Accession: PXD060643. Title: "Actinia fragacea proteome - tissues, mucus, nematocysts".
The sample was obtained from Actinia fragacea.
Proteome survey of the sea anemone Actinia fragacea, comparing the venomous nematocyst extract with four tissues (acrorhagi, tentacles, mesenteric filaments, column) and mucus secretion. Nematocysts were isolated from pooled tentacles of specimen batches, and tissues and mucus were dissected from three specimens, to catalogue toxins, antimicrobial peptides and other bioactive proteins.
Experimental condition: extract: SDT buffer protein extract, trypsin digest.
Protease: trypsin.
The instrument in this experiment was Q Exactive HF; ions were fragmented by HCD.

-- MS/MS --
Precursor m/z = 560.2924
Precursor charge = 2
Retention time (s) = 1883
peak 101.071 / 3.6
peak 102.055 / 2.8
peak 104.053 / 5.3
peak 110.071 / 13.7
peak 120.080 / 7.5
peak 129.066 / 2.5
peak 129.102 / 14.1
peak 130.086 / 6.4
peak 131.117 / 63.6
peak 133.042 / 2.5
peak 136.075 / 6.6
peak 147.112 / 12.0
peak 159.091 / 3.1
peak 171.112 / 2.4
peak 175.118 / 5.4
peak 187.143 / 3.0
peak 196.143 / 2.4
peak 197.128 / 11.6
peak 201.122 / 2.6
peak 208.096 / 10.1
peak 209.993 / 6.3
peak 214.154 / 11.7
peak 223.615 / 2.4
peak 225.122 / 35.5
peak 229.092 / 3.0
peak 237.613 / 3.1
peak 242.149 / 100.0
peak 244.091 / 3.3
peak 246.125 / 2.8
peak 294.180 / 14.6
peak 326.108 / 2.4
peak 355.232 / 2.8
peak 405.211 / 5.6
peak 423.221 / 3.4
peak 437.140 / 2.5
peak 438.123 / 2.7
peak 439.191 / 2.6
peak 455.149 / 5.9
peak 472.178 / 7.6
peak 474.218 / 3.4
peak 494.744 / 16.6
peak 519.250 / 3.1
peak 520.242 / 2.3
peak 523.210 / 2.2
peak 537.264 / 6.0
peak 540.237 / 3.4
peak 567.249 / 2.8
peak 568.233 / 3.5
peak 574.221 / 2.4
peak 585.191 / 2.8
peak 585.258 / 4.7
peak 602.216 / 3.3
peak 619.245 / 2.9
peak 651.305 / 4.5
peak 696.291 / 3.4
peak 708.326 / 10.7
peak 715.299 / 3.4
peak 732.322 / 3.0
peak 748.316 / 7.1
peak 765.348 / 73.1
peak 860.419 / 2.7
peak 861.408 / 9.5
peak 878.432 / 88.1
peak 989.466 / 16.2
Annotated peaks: 147.112 y1 +K | 294.180 y2 +F | 423.221 y3 +E | 537.264 y4 +N | 651.305 y5 +N | 708.326 y6 +G | 765.348 y7 +G | 878.432 y8 +I | 242.149 b2 +LQ | 355.232 b3 +I | 129.102 y1-18 | 130.086 y1-17 | 405.211 y3-18 | 519.250 y4-18 | 520.242 y4-17 | 748.316 y7-17 | 860.419 y8-18 | 861.408 y8-17 | 989.466 y9-17 | 494.744 y9-18^2+ | 225.122 b2-17 | 214.154 a2 | 171.112 internal-IG | 229.092 internal-NN | 244.091 internal-NE | 101.071 imm Q | 102.055 imm E | 120.080 imm F
Assignment: LQIGGNNEFK [99%]
Monoisotopic mass: 1118.5720 Da
Mass error: -1.6 ppm
Intensity explained: 69%
Protein match: Uncharacterized protein LOC116302668 (LOC116302668, A0A6P8IM20)
Measured neutral mass: 1118.570 Da
Stretches of unproven order: L1-Q2